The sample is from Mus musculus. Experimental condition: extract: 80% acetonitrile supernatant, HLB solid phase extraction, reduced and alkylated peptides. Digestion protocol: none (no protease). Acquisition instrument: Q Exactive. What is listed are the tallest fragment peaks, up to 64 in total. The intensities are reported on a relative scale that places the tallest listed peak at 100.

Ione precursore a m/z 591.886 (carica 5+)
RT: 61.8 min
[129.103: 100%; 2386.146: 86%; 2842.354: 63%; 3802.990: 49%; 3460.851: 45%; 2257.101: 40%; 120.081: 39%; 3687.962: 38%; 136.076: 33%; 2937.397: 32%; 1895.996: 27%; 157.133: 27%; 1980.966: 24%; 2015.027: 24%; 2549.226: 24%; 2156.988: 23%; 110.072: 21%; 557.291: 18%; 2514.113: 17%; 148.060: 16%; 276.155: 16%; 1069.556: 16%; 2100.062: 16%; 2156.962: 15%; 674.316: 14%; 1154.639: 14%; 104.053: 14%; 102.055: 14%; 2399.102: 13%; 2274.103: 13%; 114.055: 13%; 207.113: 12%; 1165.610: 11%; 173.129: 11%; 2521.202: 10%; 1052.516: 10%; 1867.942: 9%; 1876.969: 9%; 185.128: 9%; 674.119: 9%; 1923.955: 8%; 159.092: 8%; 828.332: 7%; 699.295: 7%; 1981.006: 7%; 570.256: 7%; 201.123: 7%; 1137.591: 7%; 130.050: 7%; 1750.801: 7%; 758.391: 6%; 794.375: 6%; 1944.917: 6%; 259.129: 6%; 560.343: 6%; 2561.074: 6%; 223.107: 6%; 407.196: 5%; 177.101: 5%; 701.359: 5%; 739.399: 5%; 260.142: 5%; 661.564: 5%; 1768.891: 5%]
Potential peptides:
#1 (ac)-ASLKDLEGKWRLMESHGFEEYMKE, probability 99%
Bond coverage: 12 of 23
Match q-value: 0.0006
From protein: Fatty acid-binding protein 5 (Fabp5, Q05816)
Residues: 2-25
Observed mass: 2954.394 Da
Labelled peaks:
2386.146	b20
2842.354	y23
2257.101	b19
120.081	F immonium
136.076	Y immonium
2549.226	b21
2156.988	y17
110.072	H immonium
557.291	b5
2514.113	y20
148.060	y1
276.155	y2
104.053	M immonium
102.055	E immonium
2399.102	y19
114.055	b1
173.129	internal SL-28
2521.202	a21
1923.955	b16
159.092	W immonium
828.332	y6
699.295	y5
1981.006	b17
570.256	y4
201.123	internal SL
130.050	y1-18
259.129	y2-17
407.196	y3
260.142	internal MK
1768.891	b15-18